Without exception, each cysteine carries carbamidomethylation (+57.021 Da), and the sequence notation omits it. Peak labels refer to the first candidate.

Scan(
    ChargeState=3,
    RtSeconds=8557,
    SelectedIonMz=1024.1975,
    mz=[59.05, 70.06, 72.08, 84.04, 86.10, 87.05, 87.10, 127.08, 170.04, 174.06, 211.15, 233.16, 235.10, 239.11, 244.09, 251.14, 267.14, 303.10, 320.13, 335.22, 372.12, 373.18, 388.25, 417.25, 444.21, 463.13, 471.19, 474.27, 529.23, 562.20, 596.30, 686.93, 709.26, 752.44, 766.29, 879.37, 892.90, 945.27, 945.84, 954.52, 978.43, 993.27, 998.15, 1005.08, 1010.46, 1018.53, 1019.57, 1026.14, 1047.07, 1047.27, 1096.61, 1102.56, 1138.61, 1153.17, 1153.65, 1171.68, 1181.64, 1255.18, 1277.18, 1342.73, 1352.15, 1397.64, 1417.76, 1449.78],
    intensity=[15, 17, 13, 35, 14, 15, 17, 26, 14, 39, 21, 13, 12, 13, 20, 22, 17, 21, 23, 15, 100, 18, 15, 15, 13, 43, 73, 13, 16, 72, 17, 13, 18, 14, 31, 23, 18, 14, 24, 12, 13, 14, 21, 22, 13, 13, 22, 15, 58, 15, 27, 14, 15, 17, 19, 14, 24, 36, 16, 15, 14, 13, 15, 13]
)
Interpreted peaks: immonium V (72.08) | immonium E-H2O (84.04) | immonium L/I (86.10) | b(1) (174.06) | y(2)-NH3 (267.14) | b(2) (303.10) | y(7)^2+ (417.25) | b(3) (463.13) | b(4) (562.20) | b(5) (709.26) | b(6) (766.29) | b(7) (879.37) | b(8) (978.43) | y(20)^2+ (1018.53) | y(21)^2+ (1047.07) | y(22)^2+ (1096.61) | y(24)^2+ (1181.64) | y(25)^2+ (1255.18)
Rank 1: (+42.01)-MECVFGLVGNGFAVVAADTSAVHSILVHK
Probability correct: 90%
Could also be: none
Chemical formula: C137H216N36O40S2
Theoretical neutral mass: 3069.5416 Da
Explained intensity: 37%
From protein: Proteasome subunit beta (L484_002590, W9SNM7)
Protein positions: 1-29

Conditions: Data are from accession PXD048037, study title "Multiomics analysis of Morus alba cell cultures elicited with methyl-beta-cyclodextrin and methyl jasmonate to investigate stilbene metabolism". Species of origin: Morus alba. The sample: material: suspension culture cells; extract: total protein, phenol extraction, tryptic digest. Proteins were proteolysed with trypsin. Instrument: 6550 iFunnel Q-TOF LC/MS; fragmentation: CID.